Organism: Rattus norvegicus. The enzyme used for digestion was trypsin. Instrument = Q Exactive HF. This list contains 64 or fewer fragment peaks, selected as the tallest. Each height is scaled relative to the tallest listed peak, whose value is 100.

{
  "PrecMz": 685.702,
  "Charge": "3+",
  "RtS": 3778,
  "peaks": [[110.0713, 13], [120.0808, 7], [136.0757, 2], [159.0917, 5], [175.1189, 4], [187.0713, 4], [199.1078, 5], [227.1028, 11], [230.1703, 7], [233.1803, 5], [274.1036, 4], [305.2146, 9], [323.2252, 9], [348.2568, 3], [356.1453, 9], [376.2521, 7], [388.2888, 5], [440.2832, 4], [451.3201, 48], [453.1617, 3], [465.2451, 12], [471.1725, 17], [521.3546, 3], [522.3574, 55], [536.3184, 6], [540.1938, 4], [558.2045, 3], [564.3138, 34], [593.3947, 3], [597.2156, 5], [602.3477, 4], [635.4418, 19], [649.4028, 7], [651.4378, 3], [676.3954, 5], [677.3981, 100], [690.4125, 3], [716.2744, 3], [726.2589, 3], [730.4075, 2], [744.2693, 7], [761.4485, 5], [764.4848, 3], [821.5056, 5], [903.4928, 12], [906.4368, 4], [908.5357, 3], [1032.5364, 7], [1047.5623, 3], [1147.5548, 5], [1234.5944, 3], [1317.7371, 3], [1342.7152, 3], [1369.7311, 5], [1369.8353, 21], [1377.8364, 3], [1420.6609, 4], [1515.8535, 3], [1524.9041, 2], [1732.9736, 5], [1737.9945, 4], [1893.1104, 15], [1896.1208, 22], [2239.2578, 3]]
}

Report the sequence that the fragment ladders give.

Given a precursor m/z of 685.702 and a charge of 3+, the neutral mass equals 2054.084 Da.

y ions read from the C-terminal end; the starting point is water plus a proton (19.018):
y1 451.3201: +432.3023 = K(+304.21)
y2 522.3574: +71.0373 = A
y3 635.4418: +113.0844 = L/I
y4 764.4848: +129.0430 = E
y5 821.5056: +57.0208 = G
y6 908.5357: +87.0301 = S
Subtract the last y ion from the whole peptide (MH+): 1146.56 = a gap, left open

We read the b series from the N-terminus, starting from a proton (1.007):
b1 465.2451: +464.2378 = C(+57.02) with the terminal +304.21
b2 564.3138: +99.0687 = V
b3 677.3981: +113.0843 = L/I
b5 903.4928: +226.0947 = possibly E + P
b6 1032.5364: +129.0436 = E
b7 1147.5548: +115.0184 = D
b8 1234.5944: +87.0396 = S
b? 1420.6609: +186.0665 = possibly W, or A + D, or E + G
(MH+ - H2O) less the final b ion: 616.42 = a gap, left open

Sequence with mass gaps: (tmtpro)-C(cam)VL(226.0947 Da)EDSGELAK(tmtpro). Each L may be isoleucine.

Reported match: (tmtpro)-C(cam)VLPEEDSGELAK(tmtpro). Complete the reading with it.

- PE: calculated 226.095, observed 226.0947
The whole peptide comes to 2054.085 Da, against 2054.084 measured.

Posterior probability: 99%
Explained peaks: internal-GE = 187.0713, internal-PE-CO = 199.1078, internal-PE = 227.1028, internal-SGE = 274.1036, tag ion = 305.2146, internal-PEE = 356.1453, y1 = 451.3201, b1 = 465.2451, internal-PEED = 471.1725, y2 = 522.3574, a2 = 536.3184, internal-PEEDS = 558.2045, b2 = 564.3138, y3 = 635.4418, a3 = 649.4028, b3 = 677.3981, y4 = 764.4848, y5 = 821.5056, b5 = 903.4928, y6 = 908.5357, b6 = 1032.5364, b7 = 1147.5548, b8 = 1234.5944, b10 = 1420.6609